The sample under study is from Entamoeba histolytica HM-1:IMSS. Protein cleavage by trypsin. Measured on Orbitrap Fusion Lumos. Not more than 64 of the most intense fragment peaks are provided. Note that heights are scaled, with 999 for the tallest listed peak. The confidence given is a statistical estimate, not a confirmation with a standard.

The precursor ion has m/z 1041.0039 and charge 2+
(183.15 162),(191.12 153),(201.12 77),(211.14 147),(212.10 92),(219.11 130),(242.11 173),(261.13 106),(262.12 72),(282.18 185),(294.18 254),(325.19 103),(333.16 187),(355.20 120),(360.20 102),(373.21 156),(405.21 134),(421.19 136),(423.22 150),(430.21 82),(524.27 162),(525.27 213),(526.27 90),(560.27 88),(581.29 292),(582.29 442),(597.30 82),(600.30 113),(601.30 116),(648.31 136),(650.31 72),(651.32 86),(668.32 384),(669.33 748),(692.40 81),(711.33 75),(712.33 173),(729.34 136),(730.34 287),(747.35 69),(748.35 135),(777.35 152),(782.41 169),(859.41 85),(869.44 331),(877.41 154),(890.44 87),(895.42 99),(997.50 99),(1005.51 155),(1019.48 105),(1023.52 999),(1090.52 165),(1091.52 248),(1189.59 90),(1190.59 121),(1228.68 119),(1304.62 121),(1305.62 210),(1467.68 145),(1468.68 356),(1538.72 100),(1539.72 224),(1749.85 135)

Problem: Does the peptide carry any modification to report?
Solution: Yes - carbamidomethylation on C16.

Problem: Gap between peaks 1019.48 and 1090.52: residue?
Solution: The two peaks differ by 71.04; this matches alanine (A), residue mass 71.04.

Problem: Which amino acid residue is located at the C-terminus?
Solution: Residue: lysine (K).

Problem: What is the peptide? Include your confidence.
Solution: AFNPLAYDVAEIENLC[Carbamidomethyl]NK
Probability correct: 0.99

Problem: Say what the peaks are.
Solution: 191.12 = a2; 219.11 = b2; 333.16 = b3; 421.19 = y3; 430.21 = b4; 526.27 = b5-NH3; 597.30 = b6-NH3; 648.31 = y5; 777.35 = y6; 890.44 = y7; 1019.48 = y8; 1090.52 = y9; 1189.59 = y10; 1190.59 = y10 13C; 1304.62 = y11; 1467.68 = y12; 1538.72 = y13